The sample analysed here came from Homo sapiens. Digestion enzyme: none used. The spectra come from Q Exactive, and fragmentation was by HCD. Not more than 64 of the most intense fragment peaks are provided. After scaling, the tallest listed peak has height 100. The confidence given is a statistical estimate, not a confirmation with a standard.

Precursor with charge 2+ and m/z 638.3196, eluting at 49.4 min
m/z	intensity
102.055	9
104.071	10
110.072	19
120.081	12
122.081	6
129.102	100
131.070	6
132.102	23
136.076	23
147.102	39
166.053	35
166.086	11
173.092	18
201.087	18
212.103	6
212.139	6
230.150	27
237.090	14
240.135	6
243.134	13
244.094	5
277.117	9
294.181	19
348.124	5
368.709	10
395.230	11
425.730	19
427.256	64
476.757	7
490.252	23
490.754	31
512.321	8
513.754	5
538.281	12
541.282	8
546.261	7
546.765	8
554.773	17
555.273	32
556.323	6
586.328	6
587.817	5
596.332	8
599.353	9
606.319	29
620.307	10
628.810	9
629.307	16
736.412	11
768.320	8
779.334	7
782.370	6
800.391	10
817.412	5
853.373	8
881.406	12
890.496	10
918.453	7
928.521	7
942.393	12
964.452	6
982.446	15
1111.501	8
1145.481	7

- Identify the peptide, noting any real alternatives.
  1) AEM(ox)KEYITKF (very strong)

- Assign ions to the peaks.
  102.055 imm(E), 120.081 imm(F), 136.076 imm(Y), 166.086 y1, 173.092 a2, 201.087 b2, 294.181 y2, 348.124 b3, 395.230 y3, 538.281 y8++, 546.765 b9-H2O++, 606.319 parent-CH4SO++, 629.307 parent-H2O++, 768.320 b6, 817.412 b7-CH4SO, 881.406 b7, 918.453 b8-CH4SO, 928.521 y7, 964.452 b8-H2O, 982.446 b8

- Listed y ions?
  y1, y2, y3, y7 and y8.

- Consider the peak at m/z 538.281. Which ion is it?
  m/z: 538.281 | Ion: y8++ | Description: the last 8 residues (MKEYITKF), charge 2+

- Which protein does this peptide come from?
  Kinetochore-associated protein DSN1 homolog (DSN1, Q9H410), residues 209 to 218.

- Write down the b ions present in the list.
  b2, b3, b6, b7 and b8.